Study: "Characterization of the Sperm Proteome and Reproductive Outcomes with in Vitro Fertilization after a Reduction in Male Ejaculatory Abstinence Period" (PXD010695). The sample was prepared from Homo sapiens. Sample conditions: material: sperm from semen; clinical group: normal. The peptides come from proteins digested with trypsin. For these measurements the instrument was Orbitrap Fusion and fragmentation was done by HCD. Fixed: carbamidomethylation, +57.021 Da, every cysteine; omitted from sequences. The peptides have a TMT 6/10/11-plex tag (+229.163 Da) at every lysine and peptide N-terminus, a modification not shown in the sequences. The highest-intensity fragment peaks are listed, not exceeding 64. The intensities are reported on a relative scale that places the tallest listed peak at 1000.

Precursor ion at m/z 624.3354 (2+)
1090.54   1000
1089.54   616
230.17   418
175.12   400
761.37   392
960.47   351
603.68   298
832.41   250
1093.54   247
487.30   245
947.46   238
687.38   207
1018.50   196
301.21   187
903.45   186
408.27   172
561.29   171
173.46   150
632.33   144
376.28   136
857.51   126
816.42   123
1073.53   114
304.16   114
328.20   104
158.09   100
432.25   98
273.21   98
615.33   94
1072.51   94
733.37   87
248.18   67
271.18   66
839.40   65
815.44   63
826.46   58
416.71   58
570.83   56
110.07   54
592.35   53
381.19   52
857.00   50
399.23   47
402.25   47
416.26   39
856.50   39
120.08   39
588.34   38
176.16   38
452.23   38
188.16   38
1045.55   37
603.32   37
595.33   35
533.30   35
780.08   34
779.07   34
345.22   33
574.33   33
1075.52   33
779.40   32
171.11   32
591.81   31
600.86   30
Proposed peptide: AMEAEAAGLR
Probability correct: 99%
Modified residues: only the fixed ones
Molecular formula: C49[13C]4H91N14[15N]O17S
Calculated monoisotopic mass: 1246.6543 Da
Error: +1.6 ppm
Intensity explained: 47%
Species: Homo sapiens
Precursor neutral mass: 1246.656 Da
Fragment assignments:
158.09  y1-NH3
171.11  int GL
175.12  y1
230.17  tag ion
271.18  y2-NH3
273.21  a1
301.21  b1
328.20  y3-NH3
345.22  y3
399.23  y4-NH3
416.26  y4
432.25  b2
487.30  y5
533.30  a3
561.29  b3
615.33  precursor-H2O++
632.33  b4
687.38  y7
761.37  b5
816.42  y8
832.41  b6
903.45  b7
947.46  y9
960.47  b8